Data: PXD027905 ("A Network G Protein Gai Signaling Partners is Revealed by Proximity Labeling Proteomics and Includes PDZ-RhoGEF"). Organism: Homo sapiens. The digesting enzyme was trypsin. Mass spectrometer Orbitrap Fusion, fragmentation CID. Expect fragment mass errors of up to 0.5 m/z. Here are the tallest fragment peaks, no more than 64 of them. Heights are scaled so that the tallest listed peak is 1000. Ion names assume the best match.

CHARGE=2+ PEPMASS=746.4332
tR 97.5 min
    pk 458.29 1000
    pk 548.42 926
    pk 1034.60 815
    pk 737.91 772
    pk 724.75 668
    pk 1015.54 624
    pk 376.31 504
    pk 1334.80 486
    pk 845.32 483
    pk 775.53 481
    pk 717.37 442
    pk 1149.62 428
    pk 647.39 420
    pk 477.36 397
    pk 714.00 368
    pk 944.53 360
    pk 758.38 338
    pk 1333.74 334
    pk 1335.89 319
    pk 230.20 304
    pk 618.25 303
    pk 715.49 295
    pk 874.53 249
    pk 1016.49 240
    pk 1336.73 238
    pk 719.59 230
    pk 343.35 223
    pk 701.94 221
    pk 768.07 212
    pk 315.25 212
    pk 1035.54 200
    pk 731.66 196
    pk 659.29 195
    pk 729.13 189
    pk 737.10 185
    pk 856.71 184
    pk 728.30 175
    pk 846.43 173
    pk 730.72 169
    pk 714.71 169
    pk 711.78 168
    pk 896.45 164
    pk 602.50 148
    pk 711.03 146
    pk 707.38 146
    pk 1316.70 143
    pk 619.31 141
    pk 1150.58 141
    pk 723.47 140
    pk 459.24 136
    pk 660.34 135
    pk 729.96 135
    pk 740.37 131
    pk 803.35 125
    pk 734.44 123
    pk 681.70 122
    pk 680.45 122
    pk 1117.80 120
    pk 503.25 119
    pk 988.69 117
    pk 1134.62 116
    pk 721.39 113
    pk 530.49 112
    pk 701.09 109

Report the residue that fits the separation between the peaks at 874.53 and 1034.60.
Here the gap is 160.07, a match for cysteine (C) with carbamidomethylation with its residue mass of 160.03.

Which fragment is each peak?
y1 +K[+229.1629] 376.31 | y2 +T 477.36 | y3 +A 548.42 | y4 +V 647.39 | y5 +Q 775.53 | y6 +V 874.53 | y7 +C[+57.0215] 1034.60 | y8 +D 1149.62 | b1 +[+229.1629]-I 343.35 | b2 +D 458.29 | b3 +C[+57.0215] 618.25 | b4 +V 717.37 | b5 +Q 845.32 | b6 +V 944.53 | b7 +A 1015.54 | a1 315.25 | prec-H2O²⁺ 737.91 | b2 13C 459.24 | b3 13C 619.31 | b5 13C 846.43 | b7 13C 1016.49 | y7 13C 1035.54 | y8 13C 1150.58

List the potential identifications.
[+229.1629]-IDC[+57.0215]VQVATK[+229.1629]
P(correct): 99%